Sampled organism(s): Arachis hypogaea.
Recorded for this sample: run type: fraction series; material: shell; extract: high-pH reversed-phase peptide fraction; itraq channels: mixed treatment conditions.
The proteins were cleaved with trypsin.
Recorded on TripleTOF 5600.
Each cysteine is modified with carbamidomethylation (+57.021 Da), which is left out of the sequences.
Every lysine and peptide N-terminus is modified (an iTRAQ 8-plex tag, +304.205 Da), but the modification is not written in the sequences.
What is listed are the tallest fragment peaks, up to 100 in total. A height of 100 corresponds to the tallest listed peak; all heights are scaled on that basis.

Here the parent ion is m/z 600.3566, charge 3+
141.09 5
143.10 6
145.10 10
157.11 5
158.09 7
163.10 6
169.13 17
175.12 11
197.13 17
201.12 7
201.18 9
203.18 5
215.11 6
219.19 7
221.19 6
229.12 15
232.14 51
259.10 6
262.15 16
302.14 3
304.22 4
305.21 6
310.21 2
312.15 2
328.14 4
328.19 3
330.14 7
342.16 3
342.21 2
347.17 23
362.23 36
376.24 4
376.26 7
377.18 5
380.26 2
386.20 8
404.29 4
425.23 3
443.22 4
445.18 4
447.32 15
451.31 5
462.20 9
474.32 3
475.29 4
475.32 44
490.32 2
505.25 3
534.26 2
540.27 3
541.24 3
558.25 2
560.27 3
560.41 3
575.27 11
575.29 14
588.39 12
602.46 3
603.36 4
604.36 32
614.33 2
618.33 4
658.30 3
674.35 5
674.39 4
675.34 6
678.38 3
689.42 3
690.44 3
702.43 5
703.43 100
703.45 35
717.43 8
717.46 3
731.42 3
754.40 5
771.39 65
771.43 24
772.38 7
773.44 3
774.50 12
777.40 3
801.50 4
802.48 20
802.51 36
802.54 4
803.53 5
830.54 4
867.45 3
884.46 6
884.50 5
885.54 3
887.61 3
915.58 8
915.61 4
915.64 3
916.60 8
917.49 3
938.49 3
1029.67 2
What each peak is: y1 = 175.12, y2 = 232.14, y3 = 347.17, y4 = 462.20, y5 = 575.27, y6 = 674.35, y7 = 771.39, y7(2+) = 386.20, y8 = 884.50, b1 = 362.23, b2 = 475.32, b3 = 588.39, b4 = 703.43, b5 = 802.51, b6 = 915.58, y1-NH3 = 158.09, y2-NH3 = 215.11, y3-NH3 = 330.14, y5-NH3 = 558.25, y8-NH3 = 867.45, a2 = 447.32, a3 = 560.41, a5 = 774.50, PV-CO internal = 169.13, PV internal = 197.13, LD internal = 229.12, LPV internal = 310.21, tag ion = 305.21
Best match: GILDVLLPVLDDGR
Estimated confidence: firm
Modifications: only the fixed ones | Elemental formula: C74[13C]7H139N20[15N]O24 | Calculated mass: 1798.0507 Da | Mass error: -1.5 ppm